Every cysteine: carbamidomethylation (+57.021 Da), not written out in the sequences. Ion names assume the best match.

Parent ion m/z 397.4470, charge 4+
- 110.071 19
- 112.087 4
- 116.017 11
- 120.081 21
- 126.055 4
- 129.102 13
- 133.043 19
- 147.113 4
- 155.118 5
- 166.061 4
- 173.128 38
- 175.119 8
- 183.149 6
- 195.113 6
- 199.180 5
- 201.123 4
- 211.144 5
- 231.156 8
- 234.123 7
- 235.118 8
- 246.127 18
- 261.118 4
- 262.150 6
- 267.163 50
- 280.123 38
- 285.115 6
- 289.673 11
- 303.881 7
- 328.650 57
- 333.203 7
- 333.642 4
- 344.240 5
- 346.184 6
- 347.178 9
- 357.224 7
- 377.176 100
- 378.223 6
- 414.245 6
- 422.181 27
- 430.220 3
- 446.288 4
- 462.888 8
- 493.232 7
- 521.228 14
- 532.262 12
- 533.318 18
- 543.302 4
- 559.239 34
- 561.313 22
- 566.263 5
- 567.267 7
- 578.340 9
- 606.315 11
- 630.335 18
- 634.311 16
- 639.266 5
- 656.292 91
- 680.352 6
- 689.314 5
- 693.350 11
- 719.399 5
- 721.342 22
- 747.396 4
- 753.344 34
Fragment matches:
y6++ 377.18
y5 656.29
y5++ 328.65
a2 173.13
y4++ 280.12
y6 753.34
y4 559.24
y3 422.18
b5 561.31
b6 721.34
immonium F 120.08
immonium C(cam) 133.04
immonium H 110.07
a5 533.32
int. RGFC 521.23
a6 693.35
int. PH 235.12
y1 175.12
y11+++ 462.89
b3 357.22
int. LP-CO 183.15
b4 414.25
y2 262.15
int. PP 195.11
y5-NH3 639.27
int. LP 211.14
immonium R-NH3 112.09
b2 201.12
b5-H2O 543.30
Best hit: SIRGFCLPPHCSR 99%
Modified residues: only the fixed ones
Elemental formula: C67H107N23O18S2
Theoretical neutral mass: 1585.7606 Da
Mass error: -1.1 ppm
Share of listed intensity explained: 68%
Backbone bonds with an ion: 11 of 12
Precursor neutral mass: 1585.759 Da
Residues whose order the peaks leave open: S1-I2

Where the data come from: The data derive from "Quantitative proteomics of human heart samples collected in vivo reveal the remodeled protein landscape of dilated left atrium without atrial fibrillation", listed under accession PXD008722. Origin (species): Homo sapiens. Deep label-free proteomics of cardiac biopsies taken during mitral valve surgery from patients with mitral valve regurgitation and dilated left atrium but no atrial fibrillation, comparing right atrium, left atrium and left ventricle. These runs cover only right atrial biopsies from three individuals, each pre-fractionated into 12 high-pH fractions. Sample conditions: material: right atrium biopsy; clinical group: mitral valve regurgitation; fraction: 5. Proteins were digested with trypsin. Instrument: Q Exactive (fragmentation by HCD).